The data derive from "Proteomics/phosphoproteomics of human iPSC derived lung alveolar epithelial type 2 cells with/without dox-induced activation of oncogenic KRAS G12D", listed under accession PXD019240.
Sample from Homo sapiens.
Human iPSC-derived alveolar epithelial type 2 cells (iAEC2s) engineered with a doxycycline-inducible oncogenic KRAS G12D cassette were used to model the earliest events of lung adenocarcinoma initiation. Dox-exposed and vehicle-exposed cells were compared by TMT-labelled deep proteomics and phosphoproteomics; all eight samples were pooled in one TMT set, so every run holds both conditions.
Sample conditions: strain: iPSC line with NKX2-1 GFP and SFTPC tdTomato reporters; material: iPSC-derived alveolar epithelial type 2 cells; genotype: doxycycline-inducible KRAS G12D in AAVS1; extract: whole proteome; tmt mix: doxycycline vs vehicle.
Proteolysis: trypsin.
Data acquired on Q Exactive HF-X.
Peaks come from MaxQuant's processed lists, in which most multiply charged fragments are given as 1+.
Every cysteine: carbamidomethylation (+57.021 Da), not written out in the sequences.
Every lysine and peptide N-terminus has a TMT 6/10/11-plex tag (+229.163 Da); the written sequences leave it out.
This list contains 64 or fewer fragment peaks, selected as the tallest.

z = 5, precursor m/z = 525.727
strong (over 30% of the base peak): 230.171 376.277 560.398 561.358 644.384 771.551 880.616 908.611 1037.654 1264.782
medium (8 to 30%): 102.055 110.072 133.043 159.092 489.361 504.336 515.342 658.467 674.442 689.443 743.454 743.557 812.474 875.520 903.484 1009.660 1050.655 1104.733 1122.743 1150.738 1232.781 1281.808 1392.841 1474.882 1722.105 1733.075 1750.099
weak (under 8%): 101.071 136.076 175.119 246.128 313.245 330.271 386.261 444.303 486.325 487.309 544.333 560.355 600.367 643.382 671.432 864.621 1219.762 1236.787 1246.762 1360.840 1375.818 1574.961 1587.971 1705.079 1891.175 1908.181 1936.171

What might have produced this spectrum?
  AKLHELNQKWEALK (prob. 99%)

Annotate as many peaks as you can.
1037.654 (b5); 908.611 (b4); 230.171 (intact tag); 376.277 (y1); 771.551 (b3); 1264.782 (b7); 880.616 (a4); 560.398 (y3); 1750.099 (b9); 110.072 (imm H); 489.361 (y2); 1150.738 (b6); 743.557 (a3); 159.092 (imm W); 1009.660 (a5); 1232.781 (y6); 1733.075 (b9-NH3); 1392.841 (b8); 689.443 (y4); 102.055 (imm E); 658.467 (b2); 1722.105 (a9); 1474.882 (y8); 875.520 (y5); 1122.743 (a6); 1375.818 (b8-NH3); 1360.840 (y7); 101.071 (imm Q); 671.432 (y4-H2O); 600.367 (internal NQK); 1246.762 (b7-H2O); 1936.171 (b10); 1236.787 (a7); 1908.181 (a10); 486.325 (internal QK); 1587.971 (y9)

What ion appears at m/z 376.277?
The ion at m/z 376.277 is y1, corresponding to the last residue (K), charge 1+.